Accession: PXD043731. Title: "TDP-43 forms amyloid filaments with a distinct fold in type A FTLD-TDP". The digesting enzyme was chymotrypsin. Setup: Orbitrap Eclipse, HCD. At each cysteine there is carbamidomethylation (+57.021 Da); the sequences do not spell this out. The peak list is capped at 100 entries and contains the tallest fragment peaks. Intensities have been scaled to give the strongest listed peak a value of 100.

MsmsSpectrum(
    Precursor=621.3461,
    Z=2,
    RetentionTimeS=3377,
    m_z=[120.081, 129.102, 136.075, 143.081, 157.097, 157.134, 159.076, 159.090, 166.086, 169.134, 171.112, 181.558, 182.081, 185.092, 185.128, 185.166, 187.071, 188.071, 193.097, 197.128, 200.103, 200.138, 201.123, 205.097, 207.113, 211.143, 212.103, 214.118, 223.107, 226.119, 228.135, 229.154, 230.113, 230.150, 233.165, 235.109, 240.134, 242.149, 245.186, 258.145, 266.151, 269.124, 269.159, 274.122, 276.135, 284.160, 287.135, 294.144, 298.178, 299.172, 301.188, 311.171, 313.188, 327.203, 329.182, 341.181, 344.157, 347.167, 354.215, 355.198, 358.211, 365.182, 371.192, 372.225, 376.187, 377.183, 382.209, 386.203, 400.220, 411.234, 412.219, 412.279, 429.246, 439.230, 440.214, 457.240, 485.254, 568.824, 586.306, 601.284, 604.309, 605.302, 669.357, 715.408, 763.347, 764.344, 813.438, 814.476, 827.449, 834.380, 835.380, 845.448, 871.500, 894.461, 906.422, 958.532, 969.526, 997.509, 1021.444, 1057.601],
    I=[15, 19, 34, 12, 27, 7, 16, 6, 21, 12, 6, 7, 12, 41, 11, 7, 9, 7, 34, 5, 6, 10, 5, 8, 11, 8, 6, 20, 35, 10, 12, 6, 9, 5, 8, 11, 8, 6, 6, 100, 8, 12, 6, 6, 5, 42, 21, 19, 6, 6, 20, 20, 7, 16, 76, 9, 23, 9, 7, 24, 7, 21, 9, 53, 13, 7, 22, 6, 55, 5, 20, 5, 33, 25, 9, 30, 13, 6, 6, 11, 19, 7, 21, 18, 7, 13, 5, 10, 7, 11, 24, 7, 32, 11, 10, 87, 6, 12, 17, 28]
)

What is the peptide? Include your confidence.
SPVSGVGRQELL 0.99

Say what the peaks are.
958.532 is y9+, 284.160 is b3+, 185.092 is b2+, 871.500 is y8+, 1057.601 is y10+, 157.097 is a2+, 214.118 is internal-GVG, 715.408 is y6+, 997.509 is b10+, 814.476 is y7+, 341.181 is internal-PVSG, 371.192 is b4+, 266.151 is b3-H2O+, 358.211 is y6++, 568.824 is y11-H2O++, 245.186 is y2+

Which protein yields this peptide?
AP-3 complex subunit beta-2 (AP3B2, Q13367), residues 852 to 863.

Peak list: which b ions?
b2, b3, b4 and b10.